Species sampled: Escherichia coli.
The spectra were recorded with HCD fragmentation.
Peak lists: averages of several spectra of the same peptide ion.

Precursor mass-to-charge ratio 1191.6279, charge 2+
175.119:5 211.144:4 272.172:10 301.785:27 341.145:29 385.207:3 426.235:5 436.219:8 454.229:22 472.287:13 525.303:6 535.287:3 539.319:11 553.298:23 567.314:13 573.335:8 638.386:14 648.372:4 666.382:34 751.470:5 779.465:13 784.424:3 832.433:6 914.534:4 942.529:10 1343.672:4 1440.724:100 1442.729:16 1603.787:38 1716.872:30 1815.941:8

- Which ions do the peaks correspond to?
  y1 (175.119) | b2 (211.144) | internal PAGD (341.145) | internal GDLV (385.207) | a5 (426.235) | b5-H2O (436.219) | b5 (454.229) | y4 (472.287) | a6 (539.319) | internal PAGDLV (553.298) | b6 (567.314) | y5 (573.335) | a7 (638.386) | b7-H2O (648.372) | b7 (666.382) | a8 (751.470) | b8 (779.465) | y7 (832.433) | a9 (914.534) | b9 (942.529) | y12 (1343.672) | y13 (1440.724) | y14 (1603.787) | y15 (1716.872) | y16 (1815.941)

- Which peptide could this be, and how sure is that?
  LPAGDLVLYPSSSLHC(+57.02)VTPVTR (confident)

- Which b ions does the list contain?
  b2, b5, b6, b7, b8 and b9.

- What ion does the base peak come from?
  For m/z 1440.724, the assignment is y13: the last 13 residues (PSSSLHCVTPVTR), charge 1+.

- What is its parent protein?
  PKHD-type hydroxylase YbiX (ybiX, P75779), residues 144 to 165.